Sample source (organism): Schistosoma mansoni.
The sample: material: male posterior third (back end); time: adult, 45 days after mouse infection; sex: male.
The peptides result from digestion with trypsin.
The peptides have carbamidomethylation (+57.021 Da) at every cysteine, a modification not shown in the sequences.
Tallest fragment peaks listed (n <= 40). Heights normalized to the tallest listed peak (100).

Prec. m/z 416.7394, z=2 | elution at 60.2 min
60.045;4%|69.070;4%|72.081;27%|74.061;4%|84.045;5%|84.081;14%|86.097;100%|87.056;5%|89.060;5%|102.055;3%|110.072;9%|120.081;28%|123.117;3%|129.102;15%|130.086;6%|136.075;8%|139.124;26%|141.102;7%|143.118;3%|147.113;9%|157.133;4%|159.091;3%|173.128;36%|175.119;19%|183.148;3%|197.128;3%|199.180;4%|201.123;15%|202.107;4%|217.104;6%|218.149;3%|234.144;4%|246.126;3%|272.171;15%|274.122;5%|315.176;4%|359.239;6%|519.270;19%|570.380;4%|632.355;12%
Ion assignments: y1 (175.119); y3 (359.239); y4 (519.270); y5 (632.355); b2 (201.123); a1 (60.045); a2 (173.128); internal IC-CO (246.126); internal IC (274.122); Imm-L/I (86.097)
Rank 1: SLICLAR [highly likely, 90%]
Mods: only the fixed ones; Chemical formula: C35H65N11O10S; Precursor error: +0.7 ppm; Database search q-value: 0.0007; Precursor neutral mass: 831.464 Da; Order taken from the database: S1-L2, L5-A6